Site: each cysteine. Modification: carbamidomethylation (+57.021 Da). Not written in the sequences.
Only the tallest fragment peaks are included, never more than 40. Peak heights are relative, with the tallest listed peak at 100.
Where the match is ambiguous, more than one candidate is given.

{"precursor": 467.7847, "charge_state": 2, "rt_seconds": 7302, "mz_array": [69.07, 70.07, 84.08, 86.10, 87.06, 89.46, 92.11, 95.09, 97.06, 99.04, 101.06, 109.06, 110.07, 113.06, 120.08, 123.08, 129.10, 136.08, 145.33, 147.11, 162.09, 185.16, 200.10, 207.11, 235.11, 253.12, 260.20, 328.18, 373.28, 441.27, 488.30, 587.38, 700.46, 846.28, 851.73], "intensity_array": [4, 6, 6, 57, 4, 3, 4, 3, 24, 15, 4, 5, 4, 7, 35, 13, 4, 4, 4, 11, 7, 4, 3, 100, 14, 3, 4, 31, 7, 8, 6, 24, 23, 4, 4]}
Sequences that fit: {"SFLVDLLK": "99%"}
Modifications: none
Intensity explained: 72%
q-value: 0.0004
Taxon: Mytilus edulis
Residues the ladder does not order: S1-F2
Fragment matches: 84.08 is immonium K-NH3 | 86.10 is immonium L/I | 120.08 is immonium F | 129.10 is y1-H2O+ | 147.11 is y1+ | 207.11 is a2+ | 235.11 is b2+ | 260.20 is y2+ | 328.18 is int. LVD | 373.28 is y3+ | 441.27 is int. LVDL | 488.30 is y4+ | 587.38 is y5+ | 700.46 is y6+

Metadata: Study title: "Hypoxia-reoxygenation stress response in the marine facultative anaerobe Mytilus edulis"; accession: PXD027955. Species sampled: Mytilus edulis. The sample: material: digestive gland mitochondria; extract: phosphoprotein enrichment; treatment: normoxic control. Proteins were digested with trypsin. The instrument used was Q Exactive.